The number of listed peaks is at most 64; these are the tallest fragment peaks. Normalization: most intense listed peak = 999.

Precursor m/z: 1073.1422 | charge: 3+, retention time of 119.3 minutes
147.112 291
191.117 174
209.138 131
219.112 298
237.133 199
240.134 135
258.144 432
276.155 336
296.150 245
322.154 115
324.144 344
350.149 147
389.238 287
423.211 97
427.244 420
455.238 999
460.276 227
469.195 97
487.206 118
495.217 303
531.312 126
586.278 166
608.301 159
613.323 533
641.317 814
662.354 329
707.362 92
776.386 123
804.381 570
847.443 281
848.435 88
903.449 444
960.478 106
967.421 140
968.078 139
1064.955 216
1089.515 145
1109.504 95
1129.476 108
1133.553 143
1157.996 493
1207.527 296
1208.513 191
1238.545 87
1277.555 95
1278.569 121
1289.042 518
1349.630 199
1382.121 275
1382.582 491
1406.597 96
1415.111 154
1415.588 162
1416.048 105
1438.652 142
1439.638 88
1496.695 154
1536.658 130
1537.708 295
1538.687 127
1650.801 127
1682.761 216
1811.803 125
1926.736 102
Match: AFVHWYVGEGMEEGEFSEAREDMAALEK (99%)
Elemental formula: C142H205N35O47S2 | Precursor error: -3.8 ppm | Explained intensity: 75% | Order not fixed by the main ion series: A1-F2, G10-M11, G14-E15, S17-E18, A19-D22
Fragment ions: y1 (147.112) | a2 (191.117) | internal VH-CO (209.138) | b2 (219.112) | internal VH (237.133) | y2-H2O (258.144) | y2 (276.155) | internal HW-CO (296.150) | internal WY-CO (322.154) | internal HW (324.144) | internal WY (350.149) | y3 (389.238) | internal VHW (423.211) | a4 (427.244) | b4 (455.238) | y4 (460.276) | internal HWY (487.206) | y5 (531.312) | internal VHWY (586.278) | a5 (613.323) | b5 (641.317) | y6 (662.354) | a6 (776.386) | b6 (804.381) | b7 (903.449) | b8 (960.478) | y25+++ (967.421) | y19++ (1064.955) | b9 (1089.515) | y20++ (1129.476) | y10 (1133.553) | y21++ (1157.996) | y22++ (1207.527) | b11 (1277.555) | b11 isotope (1278.569) | y23++ (1289.042) | y12 (1349.630) | b12 (1406.597) | b25++ (1415.111) | y13 (1496.695) | y15 (1682.761) | y16 (1811.803)

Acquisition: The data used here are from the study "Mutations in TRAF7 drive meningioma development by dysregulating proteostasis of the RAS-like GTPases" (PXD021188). The sample material stems from Homo sapiens. Conditions of this sample: material: primary meningeal cells; extract: tryptic digest, total proteome. Digestion enzyme: trypsin. Spectra were acquired on Q Exactive HF.